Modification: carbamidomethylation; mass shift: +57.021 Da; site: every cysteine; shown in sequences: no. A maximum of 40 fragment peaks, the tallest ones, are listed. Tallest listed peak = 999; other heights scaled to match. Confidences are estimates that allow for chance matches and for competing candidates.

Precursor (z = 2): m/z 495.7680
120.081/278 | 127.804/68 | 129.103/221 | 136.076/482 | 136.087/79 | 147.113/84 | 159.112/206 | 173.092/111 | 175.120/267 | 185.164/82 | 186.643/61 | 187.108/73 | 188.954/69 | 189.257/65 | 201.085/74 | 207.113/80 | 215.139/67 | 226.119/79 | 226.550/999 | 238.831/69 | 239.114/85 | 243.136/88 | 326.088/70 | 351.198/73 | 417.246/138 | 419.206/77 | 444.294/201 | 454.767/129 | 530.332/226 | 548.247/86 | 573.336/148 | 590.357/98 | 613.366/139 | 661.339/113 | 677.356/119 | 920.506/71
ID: EALM[+15.9949]ILER
Confidence: confident, 99%
Runners-up: none
Formula: C42H75N11O14S
Neutral mass: 989.521 Da
Order not shown by the fragments: E1-A2, L6-E7
Matched peaks: 173.092 a2; 175.120 y1; 201.085 b2; 417.246 y3; 530.332 y4; 613.366 y5-CH4SO; 677.356 y5

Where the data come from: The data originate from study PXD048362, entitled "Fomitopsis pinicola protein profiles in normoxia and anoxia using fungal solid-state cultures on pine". Species of origin: Fomitopsis pinicola. Digestion of the proteins employed trypsin. Recorded on Orbitrap Exploris 480.